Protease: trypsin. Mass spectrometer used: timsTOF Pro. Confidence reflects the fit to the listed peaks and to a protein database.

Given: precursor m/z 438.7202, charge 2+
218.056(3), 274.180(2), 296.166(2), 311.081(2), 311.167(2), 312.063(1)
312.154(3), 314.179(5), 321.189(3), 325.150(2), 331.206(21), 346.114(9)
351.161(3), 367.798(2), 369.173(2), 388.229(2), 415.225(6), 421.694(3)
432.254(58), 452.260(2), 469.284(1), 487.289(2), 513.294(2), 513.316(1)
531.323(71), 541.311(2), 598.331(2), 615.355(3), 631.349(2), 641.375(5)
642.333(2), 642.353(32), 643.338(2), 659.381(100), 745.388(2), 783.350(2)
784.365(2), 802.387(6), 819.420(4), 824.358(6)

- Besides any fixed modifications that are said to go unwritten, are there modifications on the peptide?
  Affirmative: carbamidomethylation on C2.

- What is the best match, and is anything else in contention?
  1. GC[Carbamidomethyl]QVTGVR - confident

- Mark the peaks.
  y2 = 274.180 | y3 = 331.206 | y4 = 432.254 | y5 = 531.323 | y6 = 659.381 | y7 = 819.420 | b2 = 218.056 | b3 = 346.114 | y3-NH3 = 314.179 | y4-NH3 = 415.225 | y5-H2O = 513.316 | y6-H2O = 641.375 | y6-NH3 = 642.353 | y6-H2O 2+ = 321.189 | y7-NH3 = 802.387

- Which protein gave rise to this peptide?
  Large ribosomal subunit protein uL3 (rplC, Q9A8V3), residues 37 to 44.